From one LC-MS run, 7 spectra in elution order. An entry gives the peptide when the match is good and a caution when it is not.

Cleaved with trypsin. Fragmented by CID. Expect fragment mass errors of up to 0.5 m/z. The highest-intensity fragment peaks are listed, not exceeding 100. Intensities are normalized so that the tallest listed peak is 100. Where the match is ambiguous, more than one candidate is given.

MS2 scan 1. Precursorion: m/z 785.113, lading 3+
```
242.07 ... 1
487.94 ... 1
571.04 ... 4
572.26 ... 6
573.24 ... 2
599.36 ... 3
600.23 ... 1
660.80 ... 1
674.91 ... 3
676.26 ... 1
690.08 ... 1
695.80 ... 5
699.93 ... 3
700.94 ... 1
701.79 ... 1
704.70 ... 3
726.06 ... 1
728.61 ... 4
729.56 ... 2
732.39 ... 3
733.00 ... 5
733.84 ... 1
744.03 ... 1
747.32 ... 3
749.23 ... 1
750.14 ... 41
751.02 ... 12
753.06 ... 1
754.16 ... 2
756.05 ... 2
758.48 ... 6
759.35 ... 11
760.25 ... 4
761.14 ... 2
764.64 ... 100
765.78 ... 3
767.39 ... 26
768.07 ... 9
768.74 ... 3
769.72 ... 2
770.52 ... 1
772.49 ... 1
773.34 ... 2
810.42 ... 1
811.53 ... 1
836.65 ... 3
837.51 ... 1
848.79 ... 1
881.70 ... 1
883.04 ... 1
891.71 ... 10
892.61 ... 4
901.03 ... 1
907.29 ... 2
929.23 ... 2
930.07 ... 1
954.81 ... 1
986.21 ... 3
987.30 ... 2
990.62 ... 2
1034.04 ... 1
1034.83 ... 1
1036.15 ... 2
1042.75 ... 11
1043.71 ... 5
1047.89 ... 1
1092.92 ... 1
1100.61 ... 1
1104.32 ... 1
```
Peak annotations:
y5	572.26
y14^2	836.65
y17^2 +NGK	986.21
y18^2 +I	1042.75
y19^3 +V	728.61
b13^2	756.05
b15^2 or y15-18^2	891.71
y5+i	573.24
Peptide matches: {"(+57.02)-LVINGKPITIFQERDPTNIK": 0.35, "none of these": 0.65}

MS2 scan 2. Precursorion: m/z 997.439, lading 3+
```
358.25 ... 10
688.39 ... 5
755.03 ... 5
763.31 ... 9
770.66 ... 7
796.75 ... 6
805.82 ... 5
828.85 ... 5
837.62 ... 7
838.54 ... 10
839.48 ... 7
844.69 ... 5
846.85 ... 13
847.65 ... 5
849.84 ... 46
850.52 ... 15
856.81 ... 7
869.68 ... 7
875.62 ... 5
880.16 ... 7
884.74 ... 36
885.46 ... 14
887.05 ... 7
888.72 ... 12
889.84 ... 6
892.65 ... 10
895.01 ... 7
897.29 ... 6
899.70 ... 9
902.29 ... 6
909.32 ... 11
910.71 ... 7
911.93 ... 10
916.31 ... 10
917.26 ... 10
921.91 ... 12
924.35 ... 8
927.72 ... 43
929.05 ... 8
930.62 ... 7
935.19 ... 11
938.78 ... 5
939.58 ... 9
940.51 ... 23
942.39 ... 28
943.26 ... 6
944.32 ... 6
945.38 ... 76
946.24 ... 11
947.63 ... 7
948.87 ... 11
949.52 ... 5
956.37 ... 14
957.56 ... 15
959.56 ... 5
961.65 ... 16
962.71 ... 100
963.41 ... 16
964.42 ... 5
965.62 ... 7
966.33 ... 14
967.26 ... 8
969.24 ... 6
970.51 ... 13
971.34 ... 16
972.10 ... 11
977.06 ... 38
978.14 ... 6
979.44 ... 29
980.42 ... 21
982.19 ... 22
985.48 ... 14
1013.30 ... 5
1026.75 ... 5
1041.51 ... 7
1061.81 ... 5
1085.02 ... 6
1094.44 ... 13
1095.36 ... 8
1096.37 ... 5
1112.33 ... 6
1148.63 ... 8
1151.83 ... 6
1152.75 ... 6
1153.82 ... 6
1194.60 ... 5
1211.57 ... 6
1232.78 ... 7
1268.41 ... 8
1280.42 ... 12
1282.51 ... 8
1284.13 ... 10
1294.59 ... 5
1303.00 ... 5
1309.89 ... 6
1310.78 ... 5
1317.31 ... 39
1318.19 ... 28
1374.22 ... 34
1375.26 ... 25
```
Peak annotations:
y3 +NPK	358.25
y6 +C(+57.02)AV	688.39
y8 +GF	892.65
y9 +S	979.44
y10 +D	1094.44
y11 +W	1280.42
y15^2	849.84
y17^2 +RV	977.06
y18^2 +V	1026.75
y20^2 +ED	1148.63
b9	1194.60
b12^2 +VSQ	755.03
b15^2 +TTW	948.87
b22^2	1317.31
b14-18^2	846.85
y23^2 or b23^2	1374.22
y9+i	980.42
y10+i	1095.36
Peptide matches: {"(+57.02)-ADQC(+57.02)YEDVRVSQTTWDSGFC(+57.02)AVNPK": 0.35, "AD(+57.02)QC(+57.02)YEDVRVSQTTWDSGFC(+57.02)AVNPK": 0.15, "ADQC(+57.02)YED(+57.02)VRVSQTTWDSGFC(+57.02)AVNPK": 0.05, "none of these": 0.45}
Positional isomers that this scan does not fully resolve.

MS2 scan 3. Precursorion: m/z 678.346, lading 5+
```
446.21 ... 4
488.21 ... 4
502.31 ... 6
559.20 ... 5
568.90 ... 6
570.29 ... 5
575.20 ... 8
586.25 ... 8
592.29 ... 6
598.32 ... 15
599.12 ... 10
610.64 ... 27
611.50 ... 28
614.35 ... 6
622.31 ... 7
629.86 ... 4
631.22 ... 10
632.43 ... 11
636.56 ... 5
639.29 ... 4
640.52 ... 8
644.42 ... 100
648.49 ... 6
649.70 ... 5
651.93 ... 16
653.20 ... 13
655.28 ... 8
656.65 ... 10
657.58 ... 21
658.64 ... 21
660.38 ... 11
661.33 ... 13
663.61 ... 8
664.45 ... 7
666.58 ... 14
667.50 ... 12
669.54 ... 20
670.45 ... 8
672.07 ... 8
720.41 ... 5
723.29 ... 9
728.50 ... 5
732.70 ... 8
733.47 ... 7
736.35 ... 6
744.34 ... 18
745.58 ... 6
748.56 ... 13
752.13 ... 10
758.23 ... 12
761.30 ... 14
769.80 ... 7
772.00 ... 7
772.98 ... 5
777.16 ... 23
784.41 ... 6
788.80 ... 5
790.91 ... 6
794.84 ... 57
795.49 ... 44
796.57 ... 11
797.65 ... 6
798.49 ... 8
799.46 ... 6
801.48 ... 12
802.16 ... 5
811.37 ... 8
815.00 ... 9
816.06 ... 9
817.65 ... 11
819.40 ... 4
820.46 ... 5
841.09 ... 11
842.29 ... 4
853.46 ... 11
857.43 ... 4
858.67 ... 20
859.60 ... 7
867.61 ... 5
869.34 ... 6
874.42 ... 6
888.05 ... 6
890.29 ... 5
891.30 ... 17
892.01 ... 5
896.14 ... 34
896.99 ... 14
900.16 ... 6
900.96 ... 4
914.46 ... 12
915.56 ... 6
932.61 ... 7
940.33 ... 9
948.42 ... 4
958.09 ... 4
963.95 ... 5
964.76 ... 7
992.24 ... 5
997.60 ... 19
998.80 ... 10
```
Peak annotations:
y4	559.20
y6 +EL	801.48
b5	570.29
y15^2 or y23^3	853.46
Peptide matches: {"(+57.02)-KVITAFNDGLNHLDSLKGTFASLSELHC(+57.02)DK": 0.15, "KVITAFNDGLNH(+57.02)LDSLKGTFASLSELHC(+57.02)DK": 0.15, "KVITAFND(+57.02)GLNHLDSLKGTFASLSELHC(+57.02)DK": 0.10, "KVITAFNDGLNHLD(+57.02)SLKGTFASLSELHC(+57.02)DK": 0.05, "none of these": 0.55}
Positional isomers that this scan does not fully resolve.

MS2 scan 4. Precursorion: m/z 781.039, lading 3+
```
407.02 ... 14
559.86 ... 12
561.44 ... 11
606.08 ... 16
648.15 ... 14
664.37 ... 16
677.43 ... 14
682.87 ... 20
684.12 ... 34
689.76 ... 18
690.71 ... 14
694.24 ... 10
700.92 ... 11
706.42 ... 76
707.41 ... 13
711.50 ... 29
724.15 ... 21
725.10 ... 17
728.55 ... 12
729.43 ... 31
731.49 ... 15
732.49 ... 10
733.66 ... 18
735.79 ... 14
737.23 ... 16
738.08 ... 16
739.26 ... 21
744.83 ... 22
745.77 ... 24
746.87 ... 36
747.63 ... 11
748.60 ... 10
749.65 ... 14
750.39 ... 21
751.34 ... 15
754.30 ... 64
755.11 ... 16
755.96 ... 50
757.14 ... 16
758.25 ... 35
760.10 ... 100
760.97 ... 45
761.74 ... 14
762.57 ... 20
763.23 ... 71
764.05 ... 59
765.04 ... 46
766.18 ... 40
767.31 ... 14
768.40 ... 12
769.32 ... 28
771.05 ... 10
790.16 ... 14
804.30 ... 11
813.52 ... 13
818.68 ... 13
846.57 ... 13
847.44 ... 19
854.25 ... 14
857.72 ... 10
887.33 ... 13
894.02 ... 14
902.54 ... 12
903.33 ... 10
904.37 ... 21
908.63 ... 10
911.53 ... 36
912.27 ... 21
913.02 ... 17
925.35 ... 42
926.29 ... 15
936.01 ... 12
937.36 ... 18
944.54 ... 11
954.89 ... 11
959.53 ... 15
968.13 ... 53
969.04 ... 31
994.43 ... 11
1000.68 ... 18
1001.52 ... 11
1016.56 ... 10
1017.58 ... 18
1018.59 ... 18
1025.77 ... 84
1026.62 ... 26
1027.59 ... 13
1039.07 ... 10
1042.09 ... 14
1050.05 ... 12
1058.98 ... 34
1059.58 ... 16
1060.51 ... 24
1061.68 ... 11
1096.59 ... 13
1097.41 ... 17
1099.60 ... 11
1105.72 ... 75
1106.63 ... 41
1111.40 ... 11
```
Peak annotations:
y3 +N(+0.98)C(+57.02)I	407.02
y6 +NEL	763.23
y18^2	1042.09
b10^2	561.44
b12^2 +DQ	682.87
b14^2 +TL	790.16
b16^2 +NE	911.53
b17^2 +L	968.13
b18^2 +N(+0.98)	1025.77
b19^2 or y9	1105.72
Peptide matches: {"EENVGLHQTLDQTLNELN(+0.98)C(+57.02)I": 0.55, "EEN(+0.98)VGLHQTLDQTLNELNC(+57.02)I": 0.20, "EENVGLHQTLDQTLN(+0.98)ELNC(+57.02)I": 0.10, "EENVGLHQ(+0.98)TLDQTLNELNC(+57.02)I": 0.05}
Positional isomers that this scan does not fully resolve.

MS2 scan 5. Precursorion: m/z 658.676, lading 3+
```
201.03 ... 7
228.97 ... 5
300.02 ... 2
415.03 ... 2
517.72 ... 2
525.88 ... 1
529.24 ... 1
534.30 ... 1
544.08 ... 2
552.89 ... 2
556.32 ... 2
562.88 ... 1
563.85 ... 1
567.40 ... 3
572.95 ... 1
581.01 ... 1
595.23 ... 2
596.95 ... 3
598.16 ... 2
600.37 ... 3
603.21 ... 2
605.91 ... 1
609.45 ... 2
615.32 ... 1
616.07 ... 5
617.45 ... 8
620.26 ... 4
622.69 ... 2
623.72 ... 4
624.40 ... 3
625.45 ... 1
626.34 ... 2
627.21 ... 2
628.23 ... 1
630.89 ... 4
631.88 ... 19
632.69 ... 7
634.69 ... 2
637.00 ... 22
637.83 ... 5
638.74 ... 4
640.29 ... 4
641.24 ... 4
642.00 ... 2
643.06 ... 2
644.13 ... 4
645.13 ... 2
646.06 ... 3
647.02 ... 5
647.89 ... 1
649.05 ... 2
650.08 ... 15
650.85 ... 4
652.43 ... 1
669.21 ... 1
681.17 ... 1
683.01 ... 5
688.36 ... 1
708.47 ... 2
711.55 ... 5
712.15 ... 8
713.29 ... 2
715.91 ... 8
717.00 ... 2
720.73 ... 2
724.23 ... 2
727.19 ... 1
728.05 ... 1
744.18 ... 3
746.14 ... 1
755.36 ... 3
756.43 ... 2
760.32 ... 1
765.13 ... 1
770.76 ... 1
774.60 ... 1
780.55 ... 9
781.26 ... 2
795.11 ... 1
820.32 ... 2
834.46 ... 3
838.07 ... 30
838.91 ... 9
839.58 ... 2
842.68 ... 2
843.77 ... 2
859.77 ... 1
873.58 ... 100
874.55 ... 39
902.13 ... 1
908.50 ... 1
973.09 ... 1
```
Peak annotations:
y6	820.32
y9^2 +VDV	567.40
y10^2 +L	623.72
y12^2 +LA	715.91
y13^2 +E	780.55
y14^2 +D	838.07
y15^2 +A	873.58
b2 +DL	228.97
b3 +A	300.02
a2	201.03
Peptide matches: {"DLADELALVDVM(+57.02)EDKLK": 0.45, "DLADELALVD(+57.02)VMEDKLK": 0.10, "DLADELALVDVMED(+57.02)KLK": 0.05, "DLADELALVDVME(+57.02)DKLK": 0.05, "none of these": 0.35}
Positional isomers that this scan does not fully resolve.

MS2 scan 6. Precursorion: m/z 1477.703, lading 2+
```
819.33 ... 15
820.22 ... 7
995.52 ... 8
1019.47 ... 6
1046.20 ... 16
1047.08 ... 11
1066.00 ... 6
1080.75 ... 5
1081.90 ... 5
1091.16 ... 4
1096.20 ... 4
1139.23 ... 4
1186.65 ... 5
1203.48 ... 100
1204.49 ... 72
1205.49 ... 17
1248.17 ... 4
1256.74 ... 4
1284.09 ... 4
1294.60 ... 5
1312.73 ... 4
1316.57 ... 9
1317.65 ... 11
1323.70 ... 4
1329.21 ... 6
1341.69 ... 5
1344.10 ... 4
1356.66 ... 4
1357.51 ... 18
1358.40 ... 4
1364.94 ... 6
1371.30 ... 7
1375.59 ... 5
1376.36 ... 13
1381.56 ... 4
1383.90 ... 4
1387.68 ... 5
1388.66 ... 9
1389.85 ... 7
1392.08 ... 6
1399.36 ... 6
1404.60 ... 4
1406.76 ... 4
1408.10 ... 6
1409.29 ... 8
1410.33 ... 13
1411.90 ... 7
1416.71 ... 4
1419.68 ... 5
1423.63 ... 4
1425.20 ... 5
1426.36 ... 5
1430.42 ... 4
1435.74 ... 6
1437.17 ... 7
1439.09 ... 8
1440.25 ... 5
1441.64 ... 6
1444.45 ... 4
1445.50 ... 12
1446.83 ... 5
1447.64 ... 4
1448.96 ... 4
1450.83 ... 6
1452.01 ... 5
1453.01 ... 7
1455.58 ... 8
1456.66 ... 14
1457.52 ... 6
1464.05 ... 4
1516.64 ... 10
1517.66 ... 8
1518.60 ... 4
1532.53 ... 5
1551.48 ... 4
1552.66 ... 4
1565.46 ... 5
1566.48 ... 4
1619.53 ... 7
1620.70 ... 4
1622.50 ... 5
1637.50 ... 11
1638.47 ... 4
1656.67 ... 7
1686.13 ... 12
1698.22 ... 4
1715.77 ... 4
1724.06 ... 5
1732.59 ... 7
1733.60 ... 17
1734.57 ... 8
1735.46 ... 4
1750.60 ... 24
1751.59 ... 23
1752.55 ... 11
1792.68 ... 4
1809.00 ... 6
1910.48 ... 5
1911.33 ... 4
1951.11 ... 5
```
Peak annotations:
y7	819.33
y9 +SI	1019.47
y11 +PS	1203.48
y12 +L	1316.57
y13 +A	1387.68
y14 +E	1516.64
b14	1637.50
b15 +L	1750.60
b14-18	1619.53
b15-18	1732.59
b15-17	1733.60
y7+i	820.22
y11+i	1204.49
y14+i	1517.66
b14+i	1638.47
b15-17+i	1734.57
b15+i	1751.59
Peptide matches: {"SIEELDC(+57.02)SFNEIEALPSSIGQLTNMR with an M+1 precursor": 0.90}

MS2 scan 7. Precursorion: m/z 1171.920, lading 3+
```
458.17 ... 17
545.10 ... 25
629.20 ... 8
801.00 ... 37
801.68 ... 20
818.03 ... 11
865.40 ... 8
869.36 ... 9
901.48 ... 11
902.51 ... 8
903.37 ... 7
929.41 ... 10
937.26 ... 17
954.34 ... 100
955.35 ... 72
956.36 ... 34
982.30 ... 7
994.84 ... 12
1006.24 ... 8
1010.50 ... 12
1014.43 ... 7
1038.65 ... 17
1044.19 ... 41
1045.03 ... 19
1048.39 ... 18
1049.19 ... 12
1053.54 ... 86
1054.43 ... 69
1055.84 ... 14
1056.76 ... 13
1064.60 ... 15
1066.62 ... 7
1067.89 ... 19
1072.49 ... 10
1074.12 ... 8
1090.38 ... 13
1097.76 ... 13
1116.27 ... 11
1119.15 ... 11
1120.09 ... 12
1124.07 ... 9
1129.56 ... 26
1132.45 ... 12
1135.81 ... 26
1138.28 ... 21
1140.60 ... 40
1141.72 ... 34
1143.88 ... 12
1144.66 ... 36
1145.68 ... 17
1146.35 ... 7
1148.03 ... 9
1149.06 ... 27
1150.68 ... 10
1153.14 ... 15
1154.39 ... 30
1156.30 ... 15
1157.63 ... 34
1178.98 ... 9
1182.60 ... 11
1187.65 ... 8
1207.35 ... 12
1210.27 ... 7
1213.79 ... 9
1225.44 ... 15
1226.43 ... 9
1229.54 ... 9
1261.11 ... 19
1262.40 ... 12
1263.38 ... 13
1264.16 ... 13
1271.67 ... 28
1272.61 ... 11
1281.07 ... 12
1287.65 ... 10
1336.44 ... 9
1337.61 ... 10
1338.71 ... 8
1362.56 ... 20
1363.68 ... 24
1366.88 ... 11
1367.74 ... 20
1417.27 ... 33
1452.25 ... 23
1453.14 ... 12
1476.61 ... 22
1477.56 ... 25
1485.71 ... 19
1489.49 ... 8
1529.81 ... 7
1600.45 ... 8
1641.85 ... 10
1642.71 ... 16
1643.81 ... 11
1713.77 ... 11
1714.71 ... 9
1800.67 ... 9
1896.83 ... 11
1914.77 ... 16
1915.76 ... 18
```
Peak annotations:
y4	458.17
y5 +S	545.10
y9	954.34
y10 +V	1053.54
y11 +S	1140.60
y15^2	801.00
y17^2 +SN	901.48
y19^2 +FA	1010.50
y22^2 +LSA	1146.35
b20^2	1006.24
b22^2 +EF	1143.88
b23^2 +S	1187.65
b25-18^2	1271.67
y18^2 or y9-17	937.26
b13 or y26-18^2	1336.44
y14-18 or b29^2	1485.71
b16 or b32^2	1641.85
y9+i	955.35
y10+i	1054.43
y11+i	1141.72
Peptide matches: {"(+57.02)-AATAPLLEAVDNLSAFASNPEFSSVPAQISPEGR": 0.25, "AATAPLLEAVD(+57.02)NLSAFASNPEFSSVPAQISPEGR": 0.05, "none of these": 0.70}
Positional isomers that this scan does not fully resolve.